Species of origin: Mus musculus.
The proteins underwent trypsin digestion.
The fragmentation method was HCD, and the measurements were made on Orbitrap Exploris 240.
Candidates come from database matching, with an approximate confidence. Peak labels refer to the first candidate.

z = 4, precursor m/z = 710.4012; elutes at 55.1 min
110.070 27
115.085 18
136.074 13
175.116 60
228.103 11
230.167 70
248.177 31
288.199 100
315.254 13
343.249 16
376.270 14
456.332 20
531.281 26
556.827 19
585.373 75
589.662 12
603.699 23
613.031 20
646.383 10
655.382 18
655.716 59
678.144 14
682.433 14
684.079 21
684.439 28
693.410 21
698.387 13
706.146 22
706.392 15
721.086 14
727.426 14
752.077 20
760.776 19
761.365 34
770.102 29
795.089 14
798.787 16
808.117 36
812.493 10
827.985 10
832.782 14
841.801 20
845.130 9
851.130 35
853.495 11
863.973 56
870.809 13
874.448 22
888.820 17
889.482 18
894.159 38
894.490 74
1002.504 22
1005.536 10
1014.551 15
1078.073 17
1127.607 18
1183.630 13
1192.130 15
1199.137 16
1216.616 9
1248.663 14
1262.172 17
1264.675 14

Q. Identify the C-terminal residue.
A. The residue is arginine (R).

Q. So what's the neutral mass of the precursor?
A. 2837.576 Da [(m/z − 1.00728) × 4].

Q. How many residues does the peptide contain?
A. 21 amino acid residues.

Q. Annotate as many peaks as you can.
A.
y(1): 175.116
y(2): 288.199
y(4): 531.281
y(6): 761.365
y(7): 874.448
y(8): 1002.504
y(13)²⁺: 863.973
y(17)²⁺: 1078.073
y(18)²⁺: 1127.607
y(18)³⁺: 752.077
y(19)²⁺: 1192.130
y(19)³⁺: 795.089
y(20)²⁺: 1248.663
y(20)³⁺: 832.782
b(1): 343.249
b(2): 456.332
b(3): 585.373
b(4): 684.439
b(5): 812.493
b(8)²⁺: 556.827
b(13)³⁺: 613.031
b(14)³⁺: 655.716
b(15)³⁺: 693.410
b(17)³⁺: 770.102
b(18)³⁺: 808.117
b(19)³⁺: 851.130
b(20)³⁺: 888.820
y(16)-NH3²⁺: 1005.536
a(1): 315.254
prec-NH3⁴⁺: 706.146
internal-PGK[TMT6plex]NVQ: 853.495
cleaved tag: 230.167
prec-NH3⁴⁺ iso1: 706.392

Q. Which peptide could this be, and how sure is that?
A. [TMT6plex]-LLEVQGSRPGK[TMT6plex]NVQLTENEIR
P(correct): 0.99
Other contenders: -

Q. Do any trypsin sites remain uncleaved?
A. 1 (after K11).

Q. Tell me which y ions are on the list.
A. y1, y2, y4, y6, y7, y8, y13, y17, y18, y19 and y20.

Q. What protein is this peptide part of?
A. Serine/threonine-protein phosphatase PP1-alpha catalytic subunit (Ppp1ca, P62137), residues 16 to 36.